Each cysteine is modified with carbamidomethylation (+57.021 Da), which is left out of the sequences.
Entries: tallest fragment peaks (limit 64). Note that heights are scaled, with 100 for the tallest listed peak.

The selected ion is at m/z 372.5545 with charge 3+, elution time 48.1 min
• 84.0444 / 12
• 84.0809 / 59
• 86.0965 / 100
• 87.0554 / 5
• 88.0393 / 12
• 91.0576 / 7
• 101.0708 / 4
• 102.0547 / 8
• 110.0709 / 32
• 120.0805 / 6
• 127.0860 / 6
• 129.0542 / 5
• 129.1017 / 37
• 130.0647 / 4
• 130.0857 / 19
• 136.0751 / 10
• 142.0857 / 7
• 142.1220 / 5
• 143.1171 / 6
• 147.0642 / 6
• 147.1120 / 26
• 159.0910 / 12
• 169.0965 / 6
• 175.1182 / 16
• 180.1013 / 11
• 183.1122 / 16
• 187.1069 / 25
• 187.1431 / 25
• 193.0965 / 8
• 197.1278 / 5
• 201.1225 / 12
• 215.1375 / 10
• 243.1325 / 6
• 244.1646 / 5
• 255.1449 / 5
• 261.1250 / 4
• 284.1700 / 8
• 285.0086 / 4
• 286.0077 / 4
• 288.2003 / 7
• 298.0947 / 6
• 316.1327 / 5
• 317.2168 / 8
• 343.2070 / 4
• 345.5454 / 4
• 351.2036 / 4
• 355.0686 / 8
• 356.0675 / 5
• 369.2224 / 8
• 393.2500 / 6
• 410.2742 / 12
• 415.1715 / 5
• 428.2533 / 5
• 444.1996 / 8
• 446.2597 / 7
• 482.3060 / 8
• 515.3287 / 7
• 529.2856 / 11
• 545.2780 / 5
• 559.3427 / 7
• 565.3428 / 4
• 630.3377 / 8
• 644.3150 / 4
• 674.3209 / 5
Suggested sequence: KLPAM(ox)LEGIK
Probability: 99%
Modifications: oxidation on M5
Chemical formula: C50H90N12O14S
Theoretical neutral mass: 1114.6420 Da
Bonds covered: 5 of 9
Precursor neutral mass: 1114.642 Da
Peak annotations:
86.0965 immonium L/I
84.0809 immonium K-NH3
129.1017 y1-H2O
147.1120 y1
130.0857 y1-NH3
84.0444 immonium E-H2O
410.2742 b4
317.2168 y3
102.0547 immonium E
559.3427 y5
446.2597 y4
393.2500 b4-NH3
316.1327 PAM(ox) internal
197.1278 b4-NH3 2+

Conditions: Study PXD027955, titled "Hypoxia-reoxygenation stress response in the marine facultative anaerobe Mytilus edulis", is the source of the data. organism=Mytilus edulis. Experimental condition: material: digestive gland mitochondria; extract: phosphoprotein enrichment; treatment: normoxic control. Proteins were proteolysed with trypsin. Spectra were acquired on Q Exactive.